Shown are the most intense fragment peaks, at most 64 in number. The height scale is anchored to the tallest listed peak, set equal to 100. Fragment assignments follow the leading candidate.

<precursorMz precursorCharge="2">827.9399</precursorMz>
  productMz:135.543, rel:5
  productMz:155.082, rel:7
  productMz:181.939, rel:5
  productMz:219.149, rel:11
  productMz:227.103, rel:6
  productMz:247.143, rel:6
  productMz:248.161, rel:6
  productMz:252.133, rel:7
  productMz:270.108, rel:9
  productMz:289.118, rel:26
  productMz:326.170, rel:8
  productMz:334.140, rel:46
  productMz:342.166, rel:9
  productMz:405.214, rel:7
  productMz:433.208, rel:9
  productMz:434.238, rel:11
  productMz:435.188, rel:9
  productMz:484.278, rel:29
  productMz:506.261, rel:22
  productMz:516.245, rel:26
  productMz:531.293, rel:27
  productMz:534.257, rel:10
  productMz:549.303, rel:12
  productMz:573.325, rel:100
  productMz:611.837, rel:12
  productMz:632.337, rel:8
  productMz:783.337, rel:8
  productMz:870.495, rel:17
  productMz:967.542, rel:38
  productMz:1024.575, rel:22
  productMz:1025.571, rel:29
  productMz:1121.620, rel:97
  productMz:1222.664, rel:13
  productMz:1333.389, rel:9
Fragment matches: 155.082: int. PG; 219.149: int. FV-CO; 227.103: int. PE; 247.143: int. FV; 248.161: y2; 252.133: int. PGP; 326.170: int. PEV; 334.140: b3; 405.214: a4; 433.208: b4; 484.278: y9(2+); 506.261: a5; 516.245: b5-H2O; 534.257: b5; 549.303: int. PGPPSI; 573.325: y5; 611.837: y12(2+); 870.495: y8; 967.542: y9; 1024.575: y10; 1121.620: y11; 1222.664: y12
Best hit: N(deam)AFVTPGPPSIPEVTK (almost certain, 98%)
Chemical formula: C76H119N17O24
Taxon: Mus musculus
Measured neutral mass: 1653.865 Da
Order not shown by the fragments: N1-F3, P9-I11, P12-V14, T15-K16

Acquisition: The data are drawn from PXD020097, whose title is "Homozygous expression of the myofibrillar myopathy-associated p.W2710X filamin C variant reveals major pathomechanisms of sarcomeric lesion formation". The sample comes from Mus musculus. Recorded for this sample: material: soleus muscle fiber sarcoplasm, laser-microdissected; extract: tryptic digest. Proteolysis was carried out with trypsin. Analysis was carried out on Q Exactive.